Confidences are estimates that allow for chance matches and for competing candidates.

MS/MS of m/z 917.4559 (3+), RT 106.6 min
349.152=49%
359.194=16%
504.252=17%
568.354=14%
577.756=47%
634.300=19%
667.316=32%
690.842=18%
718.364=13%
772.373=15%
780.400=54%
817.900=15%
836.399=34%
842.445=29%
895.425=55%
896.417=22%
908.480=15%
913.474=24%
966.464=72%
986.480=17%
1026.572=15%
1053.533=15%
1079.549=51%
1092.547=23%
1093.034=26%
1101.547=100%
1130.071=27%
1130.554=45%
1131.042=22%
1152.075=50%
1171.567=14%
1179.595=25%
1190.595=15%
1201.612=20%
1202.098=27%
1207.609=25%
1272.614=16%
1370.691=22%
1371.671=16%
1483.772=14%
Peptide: YGQVTPLEIDILYQLADLYNASGR + a potassium ion in place of a proton (+37.956 Da) (site open)
Estimated confidence: 0.90
Annotated peaks: b3 349.15 | y5 504.25 | y6 667.32 | y7 780.40 | y8 895.43 | y9 966.46 | y10 1079.55 | y19-H2O²⁺ 1092.55 | y19-NH3²⁺ 1093.03 | y19²⁺ 1101.55 | y20²⁺ 1152.08 | y11-NH3 1190.60 | y21²⁺ 1201.61 | y11 1207.61 | y13 1483.77

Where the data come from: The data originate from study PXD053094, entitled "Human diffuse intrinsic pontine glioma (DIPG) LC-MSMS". The biological material was derived from Homo sapiens. Experimental condition: material: anti-Flag immunoprecipitate from whole-cell lysate; extract: Flag affinity pull-down, SDS-PAGE gel bands. The protein sample was treated with trypsin for digestion. Acquisition details: instrument Q Exactive HF, fragmentation HCD.